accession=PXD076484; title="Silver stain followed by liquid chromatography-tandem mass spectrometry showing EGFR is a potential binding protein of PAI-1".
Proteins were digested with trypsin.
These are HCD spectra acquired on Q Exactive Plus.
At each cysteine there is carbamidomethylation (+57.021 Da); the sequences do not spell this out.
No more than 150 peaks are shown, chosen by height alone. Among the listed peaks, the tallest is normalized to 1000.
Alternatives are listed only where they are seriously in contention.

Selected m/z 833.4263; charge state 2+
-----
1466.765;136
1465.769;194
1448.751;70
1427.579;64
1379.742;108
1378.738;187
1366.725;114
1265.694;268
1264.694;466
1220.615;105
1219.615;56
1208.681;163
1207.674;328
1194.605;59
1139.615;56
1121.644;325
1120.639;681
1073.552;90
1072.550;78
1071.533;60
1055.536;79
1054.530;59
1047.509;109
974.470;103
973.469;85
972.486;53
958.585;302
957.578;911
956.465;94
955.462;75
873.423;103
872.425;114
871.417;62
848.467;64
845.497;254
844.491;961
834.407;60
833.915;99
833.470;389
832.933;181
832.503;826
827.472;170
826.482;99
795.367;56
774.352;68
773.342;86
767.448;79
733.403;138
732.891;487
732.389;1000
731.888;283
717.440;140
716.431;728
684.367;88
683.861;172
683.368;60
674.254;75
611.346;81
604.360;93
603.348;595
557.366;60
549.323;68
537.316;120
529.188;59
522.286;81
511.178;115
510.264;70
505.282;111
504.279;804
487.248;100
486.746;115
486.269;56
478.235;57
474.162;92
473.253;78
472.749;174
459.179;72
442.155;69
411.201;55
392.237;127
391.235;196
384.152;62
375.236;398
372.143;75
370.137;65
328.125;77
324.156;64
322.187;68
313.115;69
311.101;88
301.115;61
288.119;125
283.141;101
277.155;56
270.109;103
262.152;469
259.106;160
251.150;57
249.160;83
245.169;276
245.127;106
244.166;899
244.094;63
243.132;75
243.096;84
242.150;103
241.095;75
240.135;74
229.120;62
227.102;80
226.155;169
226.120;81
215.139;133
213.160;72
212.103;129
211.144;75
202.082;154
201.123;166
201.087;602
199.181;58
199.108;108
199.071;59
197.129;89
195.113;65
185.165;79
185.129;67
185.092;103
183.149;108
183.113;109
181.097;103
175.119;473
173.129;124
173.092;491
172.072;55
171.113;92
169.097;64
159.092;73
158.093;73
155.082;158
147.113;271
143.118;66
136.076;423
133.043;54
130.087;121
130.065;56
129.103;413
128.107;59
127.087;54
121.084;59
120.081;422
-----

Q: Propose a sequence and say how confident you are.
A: AESNGSYLQLVEISR
Certainty: 0.99
Lower-ranked matches: -

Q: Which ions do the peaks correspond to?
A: 844.491 is y7, 957.578 is y8, 504.279 is y4, 716.431 is y6, 1120.639 is y9, 201.087 is b2, 603.348 is y5, 173.092 is a2, 175.119 is y1, 262.152 is y2, 1264.694 is y11, 136.076 is immonium Y, 375.236 is y3, 1207.674 is y10, 1121.644 is y9 iso1, 958.585 is y8 iso1, 1265.694 is y11 iso1, 845.497 is y7 iso1, 1465.769 is y13, 1378.738 is y12, 827.472 is y7-NH3, 201.123 is internal-IS, 1208.681 is y10 iso1, 259.106 is internal-SNG, 202.082 is internal-SN, 717.440 is y6 iso1, 1466.765 is y13 iso1, 215.139 is internal-EI-CO, 288.119 is b3, 173.129 is internal-IS-CO, 505.282 is y4 iso1, 183.113 is internal-IS-H2O, 1379.742 is y12 iso1, 245.127 is y2-NH3, 270.109 is b3-H2O, 242.150 is internal-LQ, 826.482 is y7-H2O, 249.160 is internal-YL-CO, 185.165 is internal-LV-CO, 241.095 is internal-SNG-H2O, 243.132 is internal-EI, 158.093 is y1-NH3, 213.160 is internal-LV, 1448.751 is y13-NH3, 442.155 is b5-NH3, 229.120 is internal-VE, 384.152 is b4-H2O, 529.188 is b6-NH3, 277.155 is internal-YL, 486.269 is y4-H2O, 172.072 is internal-NG

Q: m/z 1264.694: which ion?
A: Identity of m/z 1264.694: y11 - the last 11 residues (GSYLQLVEISR), charge 1+.

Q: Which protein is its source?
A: Alpha-2-HS-glycoprotein (AHSG, P12763, Bos taurus), residues 173 to 187.

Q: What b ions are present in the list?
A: b2 and b3.